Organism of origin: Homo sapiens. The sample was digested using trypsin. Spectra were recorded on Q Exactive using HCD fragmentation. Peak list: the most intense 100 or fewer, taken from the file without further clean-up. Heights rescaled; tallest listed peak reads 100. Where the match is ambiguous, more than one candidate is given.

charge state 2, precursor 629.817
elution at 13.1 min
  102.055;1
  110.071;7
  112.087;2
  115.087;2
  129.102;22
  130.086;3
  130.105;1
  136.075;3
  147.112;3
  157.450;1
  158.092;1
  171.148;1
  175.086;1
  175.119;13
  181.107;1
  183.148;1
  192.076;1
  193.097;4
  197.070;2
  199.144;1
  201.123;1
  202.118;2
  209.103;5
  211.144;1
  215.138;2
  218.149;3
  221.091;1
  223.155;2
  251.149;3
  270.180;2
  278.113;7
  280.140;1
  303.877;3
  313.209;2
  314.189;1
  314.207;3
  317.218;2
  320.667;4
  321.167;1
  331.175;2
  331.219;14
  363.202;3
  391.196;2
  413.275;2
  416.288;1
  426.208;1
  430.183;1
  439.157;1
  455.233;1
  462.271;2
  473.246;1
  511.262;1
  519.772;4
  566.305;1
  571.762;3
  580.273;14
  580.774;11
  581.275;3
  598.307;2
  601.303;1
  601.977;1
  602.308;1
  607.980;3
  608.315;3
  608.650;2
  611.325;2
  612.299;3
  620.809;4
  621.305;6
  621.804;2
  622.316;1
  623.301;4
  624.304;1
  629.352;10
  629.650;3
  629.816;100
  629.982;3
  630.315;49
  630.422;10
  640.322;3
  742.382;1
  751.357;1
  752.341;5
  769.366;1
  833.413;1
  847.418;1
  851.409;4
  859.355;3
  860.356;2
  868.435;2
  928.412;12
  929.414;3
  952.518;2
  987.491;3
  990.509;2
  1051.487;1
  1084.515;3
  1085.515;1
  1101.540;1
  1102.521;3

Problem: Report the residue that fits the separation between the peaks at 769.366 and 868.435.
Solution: The two peaks differ by 99.069; this matches valine (V), residue mass 99.068.

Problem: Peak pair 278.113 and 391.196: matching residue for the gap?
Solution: The gap is 113.083, which matches leucine or isoleucine (L/I), residue mass 113.084.

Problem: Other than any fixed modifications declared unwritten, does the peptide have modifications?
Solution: Negative.

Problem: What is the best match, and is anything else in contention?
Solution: GYGLVEGHDRR
Confidence: 0.99
Not ruled out: nothing close

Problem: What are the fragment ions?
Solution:
102.055	imm(E)
110.071	imm(H)
112.087	imm(R-NH3)
136.075	imm(Y)
158.092	y1-NH3
175.119	y1
193.097	a2
221.091	b2
270.180	int(GLV)
278.113	b3
313.209	y2-H2O
314.189	y2-NH3
320.667	y5²⁺
321.167	y5²⁺+i
331.219	y2
363.202	a4
391.196	b4
426.208	y7-NH3²⁺
439.157	int(EGHD)
511.262	y9-NH3²⁺
519.772	y9²⁺
601.303	y10²⁺
620.809	p-H2O²⁺
621.305	p-NH3²⁺
621.804	p-NH3²⁺+i
622.316	y5-H2O
623.301	y5-NH3
624.304	y5-NH3+i
629.816	p²⁺
630.315	p²⁺+i
640.322	y5
751.357	y6-H2O
752.341	y6-NH3
769.366	y6
851.409	y7-NH3
868.435	y7
928.412	b9
929.414	b9+i
1084.515	b10
1085.515	b10+i

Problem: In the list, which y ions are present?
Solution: y1, y2, y5, y6, y7, y9 and y10.

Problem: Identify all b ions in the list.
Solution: b2, b3, b4, b9 and b10.

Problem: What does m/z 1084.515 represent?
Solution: m/z 1084.515 represents b10, namely the first 10 residues (GYGLVEGHDR), charge 1+.

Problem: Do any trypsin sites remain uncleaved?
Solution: Missed cleavages: 1; C-terminal to R10.